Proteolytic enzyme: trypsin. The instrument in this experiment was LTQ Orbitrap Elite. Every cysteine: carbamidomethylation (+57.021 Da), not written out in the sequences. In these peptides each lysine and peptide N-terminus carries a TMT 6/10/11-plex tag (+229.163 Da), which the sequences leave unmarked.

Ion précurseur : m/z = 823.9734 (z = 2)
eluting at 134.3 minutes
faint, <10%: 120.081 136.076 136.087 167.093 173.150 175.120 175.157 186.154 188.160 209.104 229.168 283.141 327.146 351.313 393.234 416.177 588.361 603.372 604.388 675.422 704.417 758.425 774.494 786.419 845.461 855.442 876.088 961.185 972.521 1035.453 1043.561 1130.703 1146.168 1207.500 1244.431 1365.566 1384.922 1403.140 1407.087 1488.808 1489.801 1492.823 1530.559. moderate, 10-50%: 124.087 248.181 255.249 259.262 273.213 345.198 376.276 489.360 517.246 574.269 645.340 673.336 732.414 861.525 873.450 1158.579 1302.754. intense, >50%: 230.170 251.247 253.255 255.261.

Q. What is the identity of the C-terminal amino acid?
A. It is lysine (K).

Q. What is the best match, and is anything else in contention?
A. N(+0.98)GDGVISVADLK, confident, 99%

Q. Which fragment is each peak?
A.
| m/z | ion |
|---|---|
| 376.276 | y1 |
| 489.360 | y2 |
| 604.388 | y3 |
| 675.422 | y4 |
| 774.494 | y5 |
| 861.525 | y6 |
| 1130.703 | y9 |
| 1302.754 | y11 |
| 345.198 | b1 |
| 517.246 | b3 |
| 574.269 | b4 |
| 673.336 | b5 |
| 786.419 | b6 |
| 873.450 | b7 |
| 972.521 | b8 |
| 1043.561 | b9 |
| 1158.579 | b10 |
| 855.442 | b7-H2O |
| 645.340 | a5 |
| 758.425 | a6 |
| 845.461 | a7 |
| 230.170 | intact tag |

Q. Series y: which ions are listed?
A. y1, y2, y3, y4, y5, y6, y9 and y11.

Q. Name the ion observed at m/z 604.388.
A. The ion at m/z 604.388 is y3, corresponding to the last 3 residues (DLK), charge 1+.

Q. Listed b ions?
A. b1, b3, b4, b5, b6, b7, b8, b9 and b10.

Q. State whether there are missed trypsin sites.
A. No missed sites.